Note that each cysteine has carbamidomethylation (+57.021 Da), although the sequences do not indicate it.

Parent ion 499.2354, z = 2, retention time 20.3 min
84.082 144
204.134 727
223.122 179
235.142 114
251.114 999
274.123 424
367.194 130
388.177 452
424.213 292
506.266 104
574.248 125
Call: [Acetyl]-AHHWGYGK
Assignment confidence: confident, 99%
Modified residues: acetylation on the N-terminus
Molecular formula: C47H60N14O11
Monoisotopic mass: 996.4566 Da
Precursor mass error: -0.4 ppm
Matched intensity: 83%
Backbone bonds with an ion: 5 of 7
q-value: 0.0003
Measured neutral mass: 996.456 Da
Order taken from the database: A1-H2, G7-K8
Fragment ions: 251.114 -> b2, 204.134 -> y2, 388.177 -> b3, 424.213 -> y4, 223.122 -> a2, 84.082 -> immonium K-NH3, 367.194 -> y3, 574.248 -> b4

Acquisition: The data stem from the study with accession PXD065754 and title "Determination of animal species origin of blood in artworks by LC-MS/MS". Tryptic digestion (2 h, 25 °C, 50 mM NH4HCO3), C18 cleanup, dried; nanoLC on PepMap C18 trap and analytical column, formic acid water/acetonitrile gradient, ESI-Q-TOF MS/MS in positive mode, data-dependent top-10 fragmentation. Sample conditions: extract: tryptic peptide digest. Enzymatic digestion was performed using trypsin. Acquisition was done on timsTOF HT.